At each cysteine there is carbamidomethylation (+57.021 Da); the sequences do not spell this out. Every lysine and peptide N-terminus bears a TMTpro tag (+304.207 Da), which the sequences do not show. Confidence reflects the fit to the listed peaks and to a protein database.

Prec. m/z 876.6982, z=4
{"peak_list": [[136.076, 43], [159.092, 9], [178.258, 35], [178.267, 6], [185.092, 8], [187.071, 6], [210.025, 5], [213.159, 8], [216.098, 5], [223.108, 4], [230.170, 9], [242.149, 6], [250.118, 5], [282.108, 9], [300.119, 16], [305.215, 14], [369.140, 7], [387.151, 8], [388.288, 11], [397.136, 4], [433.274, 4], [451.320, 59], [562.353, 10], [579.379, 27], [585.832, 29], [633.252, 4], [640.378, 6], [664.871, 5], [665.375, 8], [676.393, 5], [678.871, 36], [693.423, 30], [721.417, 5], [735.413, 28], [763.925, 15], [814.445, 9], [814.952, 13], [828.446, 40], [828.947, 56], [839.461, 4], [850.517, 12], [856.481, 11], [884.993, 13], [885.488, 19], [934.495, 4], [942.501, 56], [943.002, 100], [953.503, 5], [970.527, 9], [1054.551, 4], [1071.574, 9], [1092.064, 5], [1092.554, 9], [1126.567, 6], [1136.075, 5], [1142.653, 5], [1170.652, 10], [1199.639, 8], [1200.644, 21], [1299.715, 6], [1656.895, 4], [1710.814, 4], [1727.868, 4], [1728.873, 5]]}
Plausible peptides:
- QRPGQGLEWIGEIDPSDSYTNYNQK, 99%
Matched intensity: 75%
Cleavages seen: 15 of 24
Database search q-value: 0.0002
Fragment ions: 451.320 [y1+], 579.379 [y2+], 693.423 [y3+], 856.481 [y4+], 970.527 [y5+], 1071.574 [y6+], 433.274 [b1+], 1170.652 [b8+], 585.832 [b8++], 678.871 [b9++], 735.413 [b10++], 763.925 [b11++], 828.446 [b12++], 884.993 [b13++], 942.501 [b14++], 1092.064 [b17++], 562.353 [y2-NH3+], 676.393 [y3-NH3+], 839.461 [y4-NH3+], 953.503 [y5-NH3+], 1054.551 [y6-NH3+], 1126.567 [b18-H2O++], 185.092 [internal PS], 187.071 [internal GE], 216.098 [internal TN], 282.108 [internal DPS-H2O], 300.119 [internal DPS], 387.151 [internal PSDS], 136.076 [Imm-Y], 159.092 [Imm-W], 305.215 [whole tag], 828.947 [b12++ 13C], 885.488 [b13++ 13C], 943.002 [b14++ 13C]

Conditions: Species of origin: Mus musculus. Conditions of this sample: material: heart. The digestion used trypsin. The fragmentation method was HCD, and the measurements were made on Orbitrap Fusion Lumos.